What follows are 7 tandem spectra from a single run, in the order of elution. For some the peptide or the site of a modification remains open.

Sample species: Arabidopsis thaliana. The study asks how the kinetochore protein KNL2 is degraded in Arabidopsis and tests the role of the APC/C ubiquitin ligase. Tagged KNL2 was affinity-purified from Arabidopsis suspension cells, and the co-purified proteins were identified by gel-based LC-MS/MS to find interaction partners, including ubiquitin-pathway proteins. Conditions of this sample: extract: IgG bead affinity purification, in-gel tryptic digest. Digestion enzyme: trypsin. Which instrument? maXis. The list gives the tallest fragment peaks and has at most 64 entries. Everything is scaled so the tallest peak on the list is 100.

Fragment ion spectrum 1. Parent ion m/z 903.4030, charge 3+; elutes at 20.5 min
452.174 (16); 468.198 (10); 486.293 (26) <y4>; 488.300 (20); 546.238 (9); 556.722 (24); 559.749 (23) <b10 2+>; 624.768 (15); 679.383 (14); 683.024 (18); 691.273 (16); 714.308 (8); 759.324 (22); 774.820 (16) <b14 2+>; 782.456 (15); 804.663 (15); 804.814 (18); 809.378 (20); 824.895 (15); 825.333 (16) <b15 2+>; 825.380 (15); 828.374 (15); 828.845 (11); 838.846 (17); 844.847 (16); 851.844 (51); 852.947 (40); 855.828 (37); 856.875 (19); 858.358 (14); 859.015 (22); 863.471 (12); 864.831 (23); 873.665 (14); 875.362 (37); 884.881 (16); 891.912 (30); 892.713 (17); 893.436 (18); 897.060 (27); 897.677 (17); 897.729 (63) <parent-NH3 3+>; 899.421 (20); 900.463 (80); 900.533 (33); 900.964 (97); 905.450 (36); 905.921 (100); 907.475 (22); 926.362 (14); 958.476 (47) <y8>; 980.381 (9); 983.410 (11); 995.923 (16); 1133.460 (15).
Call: KGHDADVEHEEDDATTSEQQPIEK
Estimated confidence: 60%
Competing matches: none

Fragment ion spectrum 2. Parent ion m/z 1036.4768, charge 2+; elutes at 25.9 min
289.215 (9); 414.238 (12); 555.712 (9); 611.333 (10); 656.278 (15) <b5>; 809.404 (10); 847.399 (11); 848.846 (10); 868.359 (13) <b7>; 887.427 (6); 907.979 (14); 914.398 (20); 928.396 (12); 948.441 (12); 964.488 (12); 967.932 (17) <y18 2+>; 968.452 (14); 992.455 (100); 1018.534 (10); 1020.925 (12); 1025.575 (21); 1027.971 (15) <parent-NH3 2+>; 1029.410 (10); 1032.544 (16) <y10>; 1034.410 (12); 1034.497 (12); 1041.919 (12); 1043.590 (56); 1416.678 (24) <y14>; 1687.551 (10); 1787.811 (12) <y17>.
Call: HFQNEPDGDGTSAVHVYAK
Estimated confidence: 90%
Competing matches: none

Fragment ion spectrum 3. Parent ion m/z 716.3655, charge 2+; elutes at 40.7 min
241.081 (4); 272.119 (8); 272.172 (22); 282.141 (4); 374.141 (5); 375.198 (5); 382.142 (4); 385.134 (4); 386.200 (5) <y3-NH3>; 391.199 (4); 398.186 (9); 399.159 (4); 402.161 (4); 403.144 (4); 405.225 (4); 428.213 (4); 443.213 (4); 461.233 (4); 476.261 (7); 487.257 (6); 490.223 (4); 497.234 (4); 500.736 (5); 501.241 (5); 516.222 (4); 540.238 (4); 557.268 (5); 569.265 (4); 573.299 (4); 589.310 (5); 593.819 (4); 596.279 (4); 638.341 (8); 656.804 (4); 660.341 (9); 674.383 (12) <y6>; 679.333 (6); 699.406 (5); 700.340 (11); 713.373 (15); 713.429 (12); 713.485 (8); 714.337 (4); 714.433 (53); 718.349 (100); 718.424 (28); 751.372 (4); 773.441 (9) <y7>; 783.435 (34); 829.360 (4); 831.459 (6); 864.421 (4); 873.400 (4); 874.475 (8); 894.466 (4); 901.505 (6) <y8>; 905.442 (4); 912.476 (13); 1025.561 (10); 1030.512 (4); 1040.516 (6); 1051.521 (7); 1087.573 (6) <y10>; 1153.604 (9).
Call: ALC[Carbamidomethyl]GEQVGTLIDR
Estimated confidence: 90%
Competing matches: none

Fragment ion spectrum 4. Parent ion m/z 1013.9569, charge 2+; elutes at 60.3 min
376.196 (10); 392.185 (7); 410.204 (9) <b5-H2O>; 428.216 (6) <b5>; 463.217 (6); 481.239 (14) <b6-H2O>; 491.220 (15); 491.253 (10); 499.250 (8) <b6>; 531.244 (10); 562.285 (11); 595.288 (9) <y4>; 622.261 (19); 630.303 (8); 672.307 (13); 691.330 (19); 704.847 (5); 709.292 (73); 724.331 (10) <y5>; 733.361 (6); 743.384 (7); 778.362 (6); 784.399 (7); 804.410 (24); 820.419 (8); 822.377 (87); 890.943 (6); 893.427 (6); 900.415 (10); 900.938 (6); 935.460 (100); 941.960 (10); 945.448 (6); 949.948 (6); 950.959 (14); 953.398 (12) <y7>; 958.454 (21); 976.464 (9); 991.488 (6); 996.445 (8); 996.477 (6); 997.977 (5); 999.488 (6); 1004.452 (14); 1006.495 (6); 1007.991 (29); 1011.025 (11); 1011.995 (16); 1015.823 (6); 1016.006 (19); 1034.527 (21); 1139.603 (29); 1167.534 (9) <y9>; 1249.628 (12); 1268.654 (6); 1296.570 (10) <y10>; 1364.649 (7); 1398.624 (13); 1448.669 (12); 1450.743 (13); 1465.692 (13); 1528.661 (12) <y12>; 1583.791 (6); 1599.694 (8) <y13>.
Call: EAGGLAMTETINDEDFWK
Estimated confidence: 90%
Competing matches: none

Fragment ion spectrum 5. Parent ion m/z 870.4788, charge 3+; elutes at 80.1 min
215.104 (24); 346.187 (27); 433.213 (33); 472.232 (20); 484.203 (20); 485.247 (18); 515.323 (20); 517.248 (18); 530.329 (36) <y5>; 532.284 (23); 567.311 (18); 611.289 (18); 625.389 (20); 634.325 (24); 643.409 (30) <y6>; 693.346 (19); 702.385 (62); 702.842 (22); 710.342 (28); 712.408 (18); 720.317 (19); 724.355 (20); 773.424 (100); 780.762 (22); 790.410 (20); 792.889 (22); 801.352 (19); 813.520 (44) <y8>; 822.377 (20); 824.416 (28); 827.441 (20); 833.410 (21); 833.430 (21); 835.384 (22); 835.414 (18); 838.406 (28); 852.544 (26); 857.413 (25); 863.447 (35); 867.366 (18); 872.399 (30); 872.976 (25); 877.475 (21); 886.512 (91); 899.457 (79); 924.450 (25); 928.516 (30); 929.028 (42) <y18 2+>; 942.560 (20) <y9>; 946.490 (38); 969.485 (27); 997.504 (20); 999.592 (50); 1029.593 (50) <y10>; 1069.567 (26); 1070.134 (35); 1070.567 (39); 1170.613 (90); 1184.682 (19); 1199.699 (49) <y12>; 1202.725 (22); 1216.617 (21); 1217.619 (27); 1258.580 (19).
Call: LGVPVGDDPGKDFLGISEGLLQAIAK
Estimated confidence: 90%
Competing matches: none

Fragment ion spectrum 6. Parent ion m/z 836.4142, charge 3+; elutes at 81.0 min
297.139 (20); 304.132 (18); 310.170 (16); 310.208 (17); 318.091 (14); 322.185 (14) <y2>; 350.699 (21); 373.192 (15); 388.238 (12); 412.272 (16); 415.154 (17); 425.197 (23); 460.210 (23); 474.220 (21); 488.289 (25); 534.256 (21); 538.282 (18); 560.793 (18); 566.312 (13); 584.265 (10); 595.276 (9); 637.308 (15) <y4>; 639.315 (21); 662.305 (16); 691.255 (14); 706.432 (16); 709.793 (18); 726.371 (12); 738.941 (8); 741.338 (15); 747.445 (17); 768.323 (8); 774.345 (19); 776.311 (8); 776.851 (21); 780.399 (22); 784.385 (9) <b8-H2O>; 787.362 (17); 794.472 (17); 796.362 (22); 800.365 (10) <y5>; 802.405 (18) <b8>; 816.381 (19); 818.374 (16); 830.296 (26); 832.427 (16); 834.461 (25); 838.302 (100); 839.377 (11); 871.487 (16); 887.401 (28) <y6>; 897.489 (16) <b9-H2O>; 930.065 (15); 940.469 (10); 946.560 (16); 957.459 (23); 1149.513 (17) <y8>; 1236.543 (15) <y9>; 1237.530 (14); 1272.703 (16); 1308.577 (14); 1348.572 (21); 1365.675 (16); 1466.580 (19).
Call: AATSFPQVILTAASFDSYEWFR
Estimated confidence: 90%
Competing matches: none

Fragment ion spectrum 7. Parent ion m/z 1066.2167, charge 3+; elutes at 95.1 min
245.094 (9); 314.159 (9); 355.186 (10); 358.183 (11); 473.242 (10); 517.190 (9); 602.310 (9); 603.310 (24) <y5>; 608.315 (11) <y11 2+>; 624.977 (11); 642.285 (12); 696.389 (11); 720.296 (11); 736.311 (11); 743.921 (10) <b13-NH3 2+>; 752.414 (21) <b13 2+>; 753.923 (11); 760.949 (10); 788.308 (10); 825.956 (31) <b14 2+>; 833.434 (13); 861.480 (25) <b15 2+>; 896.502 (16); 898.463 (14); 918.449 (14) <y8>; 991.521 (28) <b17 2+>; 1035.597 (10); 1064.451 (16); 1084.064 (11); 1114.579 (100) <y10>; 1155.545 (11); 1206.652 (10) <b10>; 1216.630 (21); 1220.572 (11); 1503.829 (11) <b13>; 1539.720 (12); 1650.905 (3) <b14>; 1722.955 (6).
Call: DIMQNHLLQILALFAMETPVSLDAEDIR
Estimated confidence: 90%
Competing matches: none